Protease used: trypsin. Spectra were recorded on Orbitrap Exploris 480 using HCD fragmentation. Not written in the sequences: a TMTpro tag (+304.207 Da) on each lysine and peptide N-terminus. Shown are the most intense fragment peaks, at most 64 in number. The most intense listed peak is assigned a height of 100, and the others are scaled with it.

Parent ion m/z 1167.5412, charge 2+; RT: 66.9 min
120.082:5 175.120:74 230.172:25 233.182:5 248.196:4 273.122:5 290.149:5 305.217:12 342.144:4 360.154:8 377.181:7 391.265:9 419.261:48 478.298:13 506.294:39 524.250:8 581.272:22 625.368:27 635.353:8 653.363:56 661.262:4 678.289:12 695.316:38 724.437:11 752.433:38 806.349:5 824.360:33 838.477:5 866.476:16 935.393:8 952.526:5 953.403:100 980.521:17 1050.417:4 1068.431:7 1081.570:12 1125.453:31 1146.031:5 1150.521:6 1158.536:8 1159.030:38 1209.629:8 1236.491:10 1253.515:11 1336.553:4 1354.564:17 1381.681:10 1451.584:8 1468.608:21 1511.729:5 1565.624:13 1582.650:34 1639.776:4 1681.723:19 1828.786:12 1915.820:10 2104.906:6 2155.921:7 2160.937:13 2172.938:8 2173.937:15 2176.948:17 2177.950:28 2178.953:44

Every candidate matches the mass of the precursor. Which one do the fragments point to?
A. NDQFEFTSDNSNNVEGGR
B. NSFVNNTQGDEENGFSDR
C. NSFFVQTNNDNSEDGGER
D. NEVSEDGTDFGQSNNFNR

Candidate B.

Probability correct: 99%
What each peak is: 120.08: immonium F | 175.12: y1 | 273.12: y2-NH3 | 290.15: y2 | 305.22: whole tag | 360.15: y3-NH3 | 377.18: y3 | 391.27: a1 | 419.26: b1 | 478.30: a2 | 506.29: b2 | 524.25: y4 | 581.27: y5 | 625.37: a3 | 635.35: b3-H2O | 653.36: b3 | 678.29: y6-NH3 | 695.32: y6 | 724.44: a4 | 752.43: b4 | 806.35: y7-H2O | 824.36: y7 | 838.48: a5 | 866.48: b5 | 935.39: y8-H2O | 952.53: a6 | 953.40: y8 | 980.52: b6 | 1050.42: y9-H2O | 1068.43: y9 | 1081.57: b7 | 1125.45: y10 | 1158.54: p-H2O^2+ | 1159.03: p-NH3^2+ | 1209.63: b8 | 1236.49: y11-NH3 | 1253.52: y11 | 1336.55: y12-H2O | 1354.56: y12 | 1381.68: b10 | 1451.58: y13-NH3 | 1468.61: y13 | 1565.62: y14-NH3 | 1582.65: y14 | 1639.78: b12 | 1681.72: y15 | 1828.79: y16 | 1915.82: y17